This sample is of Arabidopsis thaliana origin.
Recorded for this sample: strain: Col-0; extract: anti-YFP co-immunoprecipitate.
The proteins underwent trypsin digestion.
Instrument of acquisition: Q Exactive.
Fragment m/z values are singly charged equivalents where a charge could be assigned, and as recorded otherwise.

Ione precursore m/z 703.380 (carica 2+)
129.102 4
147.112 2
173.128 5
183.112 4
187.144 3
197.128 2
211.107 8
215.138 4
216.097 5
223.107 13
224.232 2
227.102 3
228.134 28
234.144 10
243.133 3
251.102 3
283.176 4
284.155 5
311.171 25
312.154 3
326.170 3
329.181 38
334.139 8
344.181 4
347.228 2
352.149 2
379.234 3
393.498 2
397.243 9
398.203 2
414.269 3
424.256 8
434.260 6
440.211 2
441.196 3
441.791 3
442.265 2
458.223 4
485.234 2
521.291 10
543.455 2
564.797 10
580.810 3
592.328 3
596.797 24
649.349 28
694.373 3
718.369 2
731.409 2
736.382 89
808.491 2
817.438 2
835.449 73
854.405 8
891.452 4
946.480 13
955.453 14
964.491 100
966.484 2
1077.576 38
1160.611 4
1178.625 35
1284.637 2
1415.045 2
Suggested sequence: LNTLEVSGASSLSK, near certain, 99%
Matched intensity: 80%
Backbone bonds with an ion: 12 of 13
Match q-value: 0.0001
Protein match: Probable disease resistance protein At5g45510 (At5g45510, Q8VZC7)
Position in protein: 678-691
Taxon: Arabidopsis thaliana
Observed mass: 1404.745 Da
Residues whose order the peaks leave open: L1-N2
Matched peaks: 129.102 [y1-H2O]; 147.112 [y1]; 187.144 [int(TL-CO)]; 197.128 [int(TL-H2O)]; 211.107 [b2-NH3]; 215.138 [int(TL)]; 216.097 [int(NT)]; 228.134 [b2]; 234.144 [y2]; 243.133 [int(LE)]; 311.171 [b3-H2O]; 312.154 [b3-NH3]; 326.170 [int(TLE-H2O)]; 329.181 [b3]; 344.181 [int(TLE)]; 347.228 [y3]; 414.269 [a4]; 424.256 [b4-H2O]; 434.260 [y4]; 442.265 [b4]; 458.223 [int(NTLE)]; 521.291 [y5]; 580.810 [y12-H2O++]; 592.328 [y6]; 649.349 [y7]; 694.373 [parent-H2O++]; 718.369 [y8-H2O]; 736.382 [y8]; 817.438 [y9-H2O]; 835.449 [y9]; 946.480 [y10-H2O]; 964.491 [y10]; 1077.576 [y11]; 1160.611 [y12-H2O]; 1178.625 [y12]